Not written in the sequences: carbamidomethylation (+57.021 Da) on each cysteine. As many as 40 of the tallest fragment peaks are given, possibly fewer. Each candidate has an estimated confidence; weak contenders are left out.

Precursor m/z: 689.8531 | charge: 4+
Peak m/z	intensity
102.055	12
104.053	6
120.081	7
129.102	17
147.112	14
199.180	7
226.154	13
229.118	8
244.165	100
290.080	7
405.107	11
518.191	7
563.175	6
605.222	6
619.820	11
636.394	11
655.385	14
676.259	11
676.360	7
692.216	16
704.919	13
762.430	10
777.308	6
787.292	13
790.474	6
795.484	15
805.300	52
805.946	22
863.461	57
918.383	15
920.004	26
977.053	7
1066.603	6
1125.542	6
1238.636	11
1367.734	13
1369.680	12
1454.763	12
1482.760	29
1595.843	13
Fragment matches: 147.112 [y1 +K] | 244.165 [y2 +P] | 655.385 [y11++] | 704.919 [y12++ +V] | 762.430 [y13++ +D] | 805.946 [y14++ +S] | 863.461 [y15++ +D] | 920.004 [y16++ +L] | 518.191 [b4] | 605.222 [b5 +S] | 676.259 [b6 +A] | 805.300 [b7 +E] | 918.383 [b8 +I] | 129.102 [y1-H2O] | 226.154 [y2-H2O] | 787.292 [b7-H2O] | 777.308 [a7] | 229.118 [int. LD] | 290.080 [int. CE] | 405.107 [int. CED] | 102.055 [immonium E] | 104.053 [immonium M]
Peptide call: ICEDSAEILDSDVLDRPLNIMIPK - 0.99
Modified residues: only the fixed ones
Calculated monoisotopic mass: 2755.3772 Da
Error: +2.2 ppm
Backbone bonds with an ion: 12 of 23
Source protein: Transportin-1 (TNPO1, Q92973)
Species: Homo sapiens
Observed mass: 2755.383 Da
Residues whose order the peaks leave open: I1-D4, L14-I22

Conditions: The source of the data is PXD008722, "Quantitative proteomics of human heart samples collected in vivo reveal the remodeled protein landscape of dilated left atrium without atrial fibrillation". The origin of the sample is Homo sapiens. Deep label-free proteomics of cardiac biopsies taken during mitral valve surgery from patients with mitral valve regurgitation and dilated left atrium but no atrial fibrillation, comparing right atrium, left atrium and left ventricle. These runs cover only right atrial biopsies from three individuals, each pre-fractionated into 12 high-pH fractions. Enzymatic digestion was performed using trypsin. Acquired on Q Exactive with HCD.